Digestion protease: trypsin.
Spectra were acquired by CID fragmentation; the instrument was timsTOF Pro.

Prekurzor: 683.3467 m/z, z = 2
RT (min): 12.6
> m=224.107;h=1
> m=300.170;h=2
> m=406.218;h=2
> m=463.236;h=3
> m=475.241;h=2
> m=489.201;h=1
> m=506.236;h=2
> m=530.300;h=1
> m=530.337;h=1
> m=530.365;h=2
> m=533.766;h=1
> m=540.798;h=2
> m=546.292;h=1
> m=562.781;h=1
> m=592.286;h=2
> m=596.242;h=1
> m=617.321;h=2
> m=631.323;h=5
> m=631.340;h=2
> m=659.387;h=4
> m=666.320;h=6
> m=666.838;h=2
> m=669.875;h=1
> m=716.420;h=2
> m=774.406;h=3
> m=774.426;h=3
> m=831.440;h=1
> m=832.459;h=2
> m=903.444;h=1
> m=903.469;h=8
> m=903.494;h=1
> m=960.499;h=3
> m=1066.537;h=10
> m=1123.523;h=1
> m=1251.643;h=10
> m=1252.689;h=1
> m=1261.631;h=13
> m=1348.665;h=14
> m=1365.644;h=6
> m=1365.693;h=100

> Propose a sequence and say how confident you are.
NK(cam)YEDEINKR (85%) or another sequence or form (15%)

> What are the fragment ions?
530.34  y4
659.39  y5
774.41  y6
903.44  y7
1066.54  y8
533.77  y8^2+
1251.64  y9
300.17  b2
463.24  b3
592.29  b4
617.32  y9-H2O^2+
1365.69  precursor